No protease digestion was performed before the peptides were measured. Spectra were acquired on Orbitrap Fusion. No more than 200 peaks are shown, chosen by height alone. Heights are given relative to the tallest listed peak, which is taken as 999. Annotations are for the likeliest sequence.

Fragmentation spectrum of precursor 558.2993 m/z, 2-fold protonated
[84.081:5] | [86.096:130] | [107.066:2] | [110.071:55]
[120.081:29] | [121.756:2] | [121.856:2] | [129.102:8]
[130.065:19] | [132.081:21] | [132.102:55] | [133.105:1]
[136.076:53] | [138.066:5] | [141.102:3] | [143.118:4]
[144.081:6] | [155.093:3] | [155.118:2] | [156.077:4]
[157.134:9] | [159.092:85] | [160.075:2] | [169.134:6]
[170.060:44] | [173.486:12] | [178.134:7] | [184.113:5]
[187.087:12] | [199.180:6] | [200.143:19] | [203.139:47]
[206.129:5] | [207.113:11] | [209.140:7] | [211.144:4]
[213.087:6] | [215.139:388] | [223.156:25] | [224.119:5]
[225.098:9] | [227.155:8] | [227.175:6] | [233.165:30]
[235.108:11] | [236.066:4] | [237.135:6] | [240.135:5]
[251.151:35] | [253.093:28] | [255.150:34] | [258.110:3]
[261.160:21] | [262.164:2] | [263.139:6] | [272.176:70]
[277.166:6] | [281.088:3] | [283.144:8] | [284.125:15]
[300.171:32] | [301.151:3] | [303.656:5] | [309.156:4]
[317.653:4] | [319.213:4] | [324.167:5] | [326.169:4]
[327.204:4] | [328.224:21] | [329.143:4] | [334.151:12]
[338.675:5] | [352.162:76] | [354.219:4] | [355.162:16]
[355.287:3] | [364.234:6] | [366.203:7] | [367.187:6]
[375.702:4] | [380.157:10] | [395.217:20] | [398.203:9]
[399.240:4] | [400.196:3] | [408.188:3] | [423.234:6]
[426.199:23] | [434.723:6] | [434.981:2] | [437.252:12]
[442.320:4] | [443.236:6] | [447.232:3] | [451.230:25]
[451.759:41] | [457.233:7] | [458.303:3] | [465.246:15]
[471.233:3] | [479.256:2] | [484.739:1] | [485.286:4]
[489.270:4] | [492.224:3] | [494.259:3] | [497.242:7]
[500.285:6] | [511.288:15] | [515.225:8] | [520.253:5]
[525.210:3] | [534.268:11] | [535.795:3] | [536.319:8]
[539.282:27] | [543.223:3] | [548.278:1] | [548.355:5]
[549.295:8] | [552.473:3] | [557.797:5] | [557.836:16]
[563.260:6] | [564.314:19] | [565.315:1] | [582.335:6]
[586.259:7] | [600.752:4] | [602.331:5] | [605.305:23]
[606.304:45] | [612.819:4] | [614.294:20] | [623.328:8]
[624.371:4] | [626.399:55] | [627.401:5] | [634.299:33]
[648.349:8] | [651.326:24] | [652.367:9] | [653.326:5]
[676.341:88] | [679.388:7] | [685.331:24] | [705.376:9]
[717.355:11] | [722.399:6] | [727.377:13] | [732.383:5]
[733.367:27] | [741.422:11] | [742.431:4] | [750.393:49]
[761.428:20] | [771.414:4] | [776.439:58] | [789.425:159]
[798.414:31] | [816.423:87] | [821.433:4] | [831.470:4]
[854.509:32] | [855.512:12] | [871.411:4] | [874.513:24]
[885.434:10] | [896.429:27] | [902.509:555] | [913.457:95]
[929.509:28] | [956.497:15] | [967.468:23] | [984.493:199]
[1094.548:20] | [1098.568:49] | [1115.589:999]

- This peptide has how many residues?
  9 residues.

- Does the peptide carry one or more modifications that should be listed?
  No, none.

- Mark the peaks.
  - 132.102: y(1)
- 203.139: y(2)
- 366.203: y(3)
- 602.331: y(5)
- 717.355: y(6)
- 816.423: y(7)
- 929.509: y(8)
- 300.171: b(2)
- 399.240: b(3)
- 651.326: b(5)
- 326.169: b(5)(2+)
- 750.393: b(6)
- 375.702: b(6)(2+)
- 913.457: b(7)
- 457.233: b(7)(2+)
- 984.493: b(8)
- 798.414: y(7)-18
- 732.383: b(6)-18
- 272.176: a(2)
- 623.328: a(5)
- 722.399: a(6)
- 956.497: a(8)
- 549.295: p-18(2+)
- 1115.589: p
- 352.162: int VDH
- 400.196: int HVY
- 451.230: int VDHV
- 465.246: int LVDH
- 471.233: int HVYA
- 515.225: int DHVY
- 86.096: L/I immonium
- 110.071: H immonium
- 136.076: Y immonium
- 159.092: W immonium
- 133.105: y(1) 13C

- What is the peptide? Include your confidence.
  WLVDHVYAI (confident, 99%)

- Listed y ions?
  y1, y2, y3, y5, y6, y7 and y8.